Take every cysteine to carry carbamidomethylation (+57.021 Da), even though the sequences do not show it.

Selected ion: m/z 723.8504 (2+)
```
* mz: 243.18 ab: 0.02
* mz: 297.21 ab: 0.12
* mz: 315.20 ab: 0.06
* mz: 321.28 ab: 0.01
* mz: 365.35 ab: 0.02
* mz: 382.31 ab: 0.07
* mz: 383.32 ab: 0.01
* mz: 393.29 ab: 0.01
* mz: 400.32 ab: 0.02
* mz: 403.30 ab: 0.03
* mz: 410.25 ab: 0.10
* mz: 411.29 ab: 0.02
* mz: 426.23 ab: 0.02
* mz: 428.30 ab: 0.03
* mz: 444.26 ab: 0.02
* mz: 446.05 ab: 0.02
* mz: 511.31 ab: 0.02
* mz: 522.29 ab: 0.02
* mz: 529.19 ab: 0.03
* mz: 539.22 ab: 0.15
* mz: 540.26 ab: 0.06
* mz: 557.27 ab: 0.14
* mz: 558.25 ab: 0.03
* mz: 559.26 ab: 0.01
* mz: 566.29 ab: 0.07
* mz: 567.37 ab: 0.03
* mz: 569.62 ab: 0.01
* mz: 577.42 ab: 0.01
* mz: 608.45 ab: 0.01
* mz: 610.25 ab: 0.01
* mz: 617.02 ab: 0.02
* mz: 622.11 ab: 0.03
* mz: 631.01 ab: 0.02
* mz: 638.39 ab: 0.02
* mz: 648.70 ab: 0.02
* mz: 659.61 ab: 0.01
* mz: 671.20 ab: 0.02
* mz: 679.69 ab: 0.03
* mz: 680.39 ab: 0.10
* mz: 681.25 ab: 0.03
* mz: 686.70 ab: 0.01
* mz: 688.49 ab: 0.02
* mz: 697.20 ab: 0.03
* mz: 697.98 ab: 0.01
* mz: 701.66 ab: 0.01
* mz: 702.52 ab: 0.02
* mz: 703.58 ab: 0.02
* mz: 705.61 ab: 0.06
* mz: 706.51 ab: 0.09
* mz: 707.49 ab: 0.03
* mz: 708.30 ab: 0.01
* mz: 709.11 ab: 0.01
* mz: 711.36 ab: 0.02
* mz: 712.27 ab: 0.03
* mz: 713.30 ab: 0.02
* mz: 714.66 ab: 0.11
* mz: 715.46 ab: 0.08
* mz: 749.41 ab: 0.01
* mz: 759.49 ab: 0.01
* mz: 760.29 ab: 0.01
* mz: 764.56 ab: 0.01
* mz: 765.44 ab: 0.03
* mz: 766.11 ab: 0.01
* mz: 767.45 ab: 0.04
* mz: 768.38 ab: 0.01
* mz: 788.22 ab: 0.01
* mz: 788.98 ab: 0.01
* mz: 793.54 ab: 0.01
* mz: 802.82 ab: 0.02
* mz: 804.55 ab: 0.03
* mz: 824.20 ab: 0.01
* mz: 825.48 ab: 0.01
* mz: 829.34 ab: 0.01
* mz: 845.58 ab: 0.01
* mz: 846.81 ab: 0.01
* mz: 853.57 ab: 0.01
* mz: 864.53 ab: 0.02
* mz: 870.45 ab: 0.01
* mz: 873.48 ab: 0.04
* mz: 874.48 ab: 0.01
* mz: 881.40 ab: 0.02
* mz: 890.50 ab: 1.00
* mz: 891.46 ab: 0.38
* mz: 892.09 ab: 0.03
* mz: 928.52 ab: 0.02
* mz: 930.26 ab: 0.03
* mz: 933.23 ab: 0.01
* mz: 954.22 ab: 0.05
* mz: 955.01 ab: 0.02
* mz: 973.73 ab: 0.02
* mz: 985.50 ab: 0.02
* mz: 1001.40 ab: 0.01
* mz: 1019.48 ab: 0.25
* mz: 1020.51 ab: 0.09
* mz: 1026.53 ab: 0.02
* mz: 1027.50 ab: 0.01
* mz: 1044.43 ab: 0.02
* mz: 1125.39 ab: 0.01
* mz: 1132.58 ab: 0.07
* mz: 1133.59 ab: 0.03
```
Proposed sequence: EGQIEPINYNNR
Conf.: firm, 99%
Modifications: none; Chemical formula: C61H95N19O22; Theoretical neutral mass: 1445.6899 Da; Source protein: Neuroglian (A0A8W8M0R5); Species: Magallana gigas; Order not shown by the fragments: E1-G2, P6-I7, N10-R12
Annotated peaks:
297.21: b3-H2O
315.20: b3
403.30: y3
410.25: b4-H2O
428.30: b4
539.22: b5-H2O
557.27: b5
558.25: b5 isotope
566.29: y4
567.37: y4 isotope
631.01: y10 2+
680.39: y5
681.25: y5 isotope
714.66: precursor-H2O 2+
767.45: b7
768.38: b7 isotope
873.48: y7-NH3
874.48: y7-NH3 isotope
881.40: b8
890.50: y7
891.46: y7 isotope
1019.48: y8
1020.51: y8 isotope
1044.43: b9
1132.58: y9
1133.59: y9 isotope

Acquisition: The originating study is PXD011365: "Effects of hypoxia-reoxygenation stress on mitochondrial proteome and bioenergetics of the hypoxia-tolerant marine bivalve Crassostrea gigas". Species sampled: Magallana gigas. Recorded for this sample: material: gill mitochondria; extract: phosphoprotein-enriched mitochondrial proteins. Digestion of the proteins employed trypsin. Fragment m/z values are accurate only to about 0.5.